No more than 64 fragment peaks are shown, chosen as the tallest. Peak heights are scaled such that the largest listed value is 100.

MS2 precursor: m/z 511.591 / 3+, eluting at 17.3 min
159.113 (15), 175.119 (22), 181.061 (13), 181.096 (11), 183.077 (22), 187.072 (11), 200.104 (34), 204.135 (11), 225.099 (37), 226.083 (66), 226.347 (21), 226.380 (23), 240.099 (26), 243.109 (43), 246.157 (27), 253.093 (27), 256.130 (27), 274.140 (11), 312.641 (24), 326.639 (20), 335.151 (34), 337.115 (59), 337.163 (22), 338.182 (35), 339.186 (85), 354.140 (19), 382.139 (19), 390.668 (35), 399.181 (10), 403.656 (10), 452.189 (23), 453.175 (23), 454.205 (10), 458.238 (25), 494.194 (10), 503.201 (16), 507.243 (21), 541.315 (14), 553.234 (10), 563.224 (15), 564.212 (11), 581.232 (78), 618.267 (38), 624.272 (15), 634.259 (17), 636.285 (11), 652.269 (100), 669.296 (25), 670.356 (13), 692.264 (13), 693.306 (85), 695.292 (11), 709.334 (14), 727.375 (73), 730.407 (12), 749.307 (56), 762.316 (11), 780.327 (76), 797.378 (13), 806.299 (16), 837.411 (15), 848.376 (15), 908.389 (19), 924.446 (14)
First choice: LREAAEGLGEDSTGK
Probability correct: 99%
Other candidates: none
Mods: none
Theoretical neutral mass: 1531.7478 Da
Bond coverage: 7 of 14
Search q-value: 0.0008
Residues whose order the peaks leave open: L1-A5, D11-T13, G14-K15
Matched peaks: [(204.135, "y2"), (507.243, "y5"), (541.315, "b5"), (636.285, "y6"), (670.356, "b6"), (693.306, "y7"), (727.375, "b7")]

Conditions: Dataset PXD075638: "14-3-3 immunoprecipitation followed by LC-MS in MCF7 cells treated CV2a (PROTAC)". Material from Homo sapiens was analysed. Pan-14-3-3 antibody immunoprecipitation from 1 mg lysate on protein A/G magnetic beads, on-bead trypsin digestion, C18 desalting; nanoLC C18 50 cm, 68 min gradient, Orbitrap Exploris 480, DDA HCD positive mode. Recorded for this sample: strain: MCF7; material: cells; extract: pan-14-3-3 immunoprecipitation. The enzyme used for digestion was trypsin. Mass spectrometer: Orbitrap Exploris 480. Fragmentation method: HCD.